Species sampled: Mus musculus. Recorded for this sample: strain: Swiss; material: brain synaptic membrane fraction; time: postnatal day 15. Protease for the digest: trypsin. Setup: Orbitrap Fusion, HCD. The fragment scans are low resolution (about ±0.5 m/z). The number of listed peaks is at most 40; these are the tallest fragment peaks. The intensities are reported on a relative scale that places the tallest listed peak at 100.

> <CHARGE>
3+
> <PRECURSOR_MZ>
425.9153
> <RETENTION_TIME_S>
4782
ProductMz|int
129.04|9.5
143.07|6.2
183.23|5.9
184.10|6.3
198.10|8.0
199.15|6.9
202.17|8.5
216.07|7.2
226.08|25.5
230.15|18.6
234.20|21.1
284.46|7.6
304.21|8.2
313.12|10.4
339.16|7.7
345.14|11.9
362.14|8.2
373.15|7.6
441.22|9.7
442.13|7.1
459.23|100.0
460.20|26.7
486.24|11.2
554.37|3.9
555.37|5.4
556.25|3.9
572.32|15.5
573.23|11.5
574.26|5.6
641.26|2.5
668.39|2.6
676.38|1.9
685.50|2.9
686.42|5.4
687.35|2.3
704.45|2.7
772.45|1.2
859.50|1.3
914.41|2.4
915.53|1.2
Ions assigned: 234.20 is y2 +SK, 362.14 is y3 +Q, 459.23 is y4 +P, 230.15 is y4^2+, 572.32 is y5 +L, 685.50 is y6 +L, 772.45 is y7 +S, 859.50 is y8 +S, 304.21 is b3 +VGF, 704.45 is b7, 914.41 is b9 +LP, 216.07 is y2-H2O, 345.14 is y3-NH3, 441.22 is y4-H2O, 554.37 is y5-H2O, 555.37 is y5-NH3, 668.39 is y6-NH3, 486.24 is b5-H2O, 686.42 is b7-H2O, 129.04 is a2 or y1-H2O, 460.20 is y4 13C, 687.35 is b7-H2O 13C, 915.53 is b9 13C
Top hit: VGFLSSLLPQSK
Confidence in the match: secure
Other possibilities: none close
PTMs: none
Formula: C59H98N14O17
Error: +0.5 ppm
Matched intensity: 68%
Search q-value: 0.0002